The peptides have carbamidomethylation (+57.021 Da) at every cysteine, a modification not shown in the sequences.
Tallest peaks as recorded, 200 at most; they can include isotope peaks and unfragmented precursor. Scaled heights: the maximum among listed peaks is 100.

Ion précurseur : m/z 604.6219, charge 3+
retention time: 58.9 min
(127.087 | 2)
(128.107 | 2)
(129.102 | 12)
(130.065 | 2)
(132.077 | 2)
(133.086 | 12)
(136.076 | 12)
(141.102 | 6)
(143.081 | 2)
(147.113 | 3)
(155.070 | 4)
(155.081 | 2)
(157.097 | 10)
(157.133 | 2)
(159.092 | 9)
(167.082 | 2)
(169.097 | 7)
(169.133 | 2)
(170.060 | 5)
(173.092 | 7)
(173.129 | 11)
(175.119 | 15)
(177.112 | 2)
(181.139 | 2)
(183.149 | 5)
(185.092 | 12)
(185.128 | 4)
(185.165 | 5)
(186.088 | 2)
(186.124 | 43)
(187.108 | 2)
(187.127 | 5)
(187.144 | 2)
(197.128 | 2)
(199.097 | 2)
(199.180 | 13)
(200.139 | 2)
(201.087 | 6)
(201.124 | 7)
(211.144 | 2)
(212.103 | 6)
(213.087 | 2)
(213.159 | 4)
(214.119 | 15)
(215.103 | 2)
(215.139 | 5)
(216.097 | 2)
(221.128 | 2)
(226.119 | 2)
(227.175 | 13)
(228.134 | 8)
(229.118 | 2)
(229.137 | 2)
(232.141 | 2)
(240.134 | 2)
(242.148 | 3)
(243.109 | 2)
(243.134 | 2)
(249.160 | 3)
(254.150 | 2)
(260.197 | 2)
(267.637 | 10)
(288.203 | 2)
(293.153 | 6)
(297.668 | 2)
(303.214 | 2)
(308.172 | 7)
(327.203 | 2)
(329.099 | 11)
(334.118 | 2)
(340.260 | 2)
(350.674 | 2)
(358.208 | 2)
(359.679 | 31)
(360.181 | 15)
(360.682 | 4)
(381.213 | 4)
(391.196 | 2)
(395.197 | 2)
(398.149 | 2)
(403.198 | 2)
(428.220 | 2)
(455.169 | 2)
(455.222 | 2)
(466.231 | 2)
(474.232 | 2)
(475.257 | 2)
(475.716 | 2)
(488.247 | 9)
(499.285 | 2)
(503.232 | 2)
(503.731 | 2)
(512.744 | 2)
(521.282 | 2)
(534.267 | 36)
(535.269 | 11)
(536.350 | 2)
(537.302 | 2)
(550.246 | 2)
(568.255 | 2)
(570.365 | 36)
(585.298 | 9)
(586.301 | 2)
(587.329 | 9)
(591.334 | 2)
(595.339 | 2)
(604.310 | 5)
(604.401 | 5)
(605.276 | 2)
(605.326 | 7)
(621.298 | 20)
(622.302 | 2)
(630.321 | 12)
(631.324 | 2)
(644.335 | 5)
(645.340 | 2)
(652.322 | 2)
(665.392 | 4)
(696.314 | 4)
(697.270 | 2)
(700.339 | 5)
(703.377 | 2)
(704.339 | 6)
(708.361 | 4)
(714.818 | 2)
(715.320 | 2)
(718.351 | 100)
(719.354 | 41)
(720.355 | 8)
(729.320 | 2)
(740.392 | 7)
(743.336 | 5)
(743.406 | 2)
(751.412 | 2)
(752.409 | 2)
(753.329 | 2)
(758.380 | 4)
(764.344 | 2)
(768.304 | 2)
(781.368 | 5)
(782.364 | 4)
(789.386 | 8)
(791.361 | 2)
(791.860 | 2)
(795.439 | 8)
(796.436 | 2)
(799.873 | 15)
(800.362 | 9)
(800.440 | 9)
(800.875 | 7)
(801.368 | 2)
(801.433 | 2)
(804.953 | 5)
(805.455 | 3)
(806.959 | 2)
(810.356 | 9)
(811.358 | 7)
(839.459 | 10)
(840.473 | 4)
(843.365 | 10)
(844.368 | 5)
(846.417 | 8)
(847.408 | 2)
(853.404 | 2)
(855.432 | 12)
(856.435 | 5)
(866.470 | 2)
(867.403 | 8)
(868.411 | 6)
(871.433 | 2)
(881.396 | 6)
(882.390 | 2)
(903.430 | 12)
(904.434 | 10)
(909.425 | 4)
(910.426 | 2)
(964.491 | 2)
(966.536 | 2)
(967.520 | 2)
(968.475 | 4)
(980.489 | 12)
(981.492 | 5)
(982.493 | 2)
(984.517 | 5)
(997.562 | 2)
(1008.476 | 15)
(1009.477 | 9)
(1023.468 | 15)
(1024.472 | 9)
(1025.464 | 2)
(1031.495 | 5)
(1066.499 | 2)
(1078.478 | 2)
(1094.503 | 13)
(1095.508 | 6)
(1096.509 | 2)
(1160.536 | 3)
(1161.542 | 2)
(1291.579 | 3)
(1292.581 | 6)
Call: NVLGHMQ(+0.98)QGGAPSPFDR (0.98)
PTMs: deamidation on Q7
Chemical formula: C77H118N24O25S
Precursor error: +1.0 ppm
Protein's organism: Homo sapiens
Neutral mass: 1810.844 Da
Peaks accounted for: AP-28 internal (141.102); PS-28 internal (157.097); PS-18 internal (167.082); AP internal (169.097); y1 (175.119); PS internal (185.092); VL-28 internal (185.165); QG internal (186.088); a2 (186.124); a2 13C (187.127); VL internal (213.159); b2 (214.119); GAP internal (226.119); QGG internal (243.109); y4^2 (267.637); LGH internal (308.172); b3 (327.203); y6-18^2 (350.674); y6^2 (359.679); y6^2 13C (360.181); y6^2 13C2 (360.682); y7^2 (395.197); HMQ(+0.98) internal (398.149); GHMQ(+0.98) internal (455.169); b10-18^2 (503.232); b10-18^2 13C (503.731); b5 (521.282); y4 (534.267); y4 13C (535.269); y5 (621.298); y5 13C (622.302); b6 (652.322); y6-18 (700.339); y13^2 (714.818); y13^2 13C (715.320); y6 (718.351); y6 13C (719.354); y6 13C2 (720.355); y14^2 (743.336); b7-17 (764.344); b7 (781.368); y7 (789.386); y15-17^2 (791.361); y15-17^2 13C (791.860); y15^2 (799.873); y8 (846.417); y9 (903.430); y9 13C (904.434); b8 (909.425); b8 13C (910.426); b10 (1023.468); b10 13C (1024.472); y10 (1031.495); b11 (1094.503); b11 13C (1095.508); b11 13C2 (1096.509); y11 (1160.536); y11 13C (1161.542); y12 (1291.579)

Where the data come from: The sample was sourced from Homo sapiens. The sample: strain: A549; material: cells; treatment: TNF-alpha; extract: FLAG-TNF receptor complex pull-down, in-gel digestion; method: SILAC labelling; fraction: 3. Protease used: trypsin. The fragmentation method was HCD.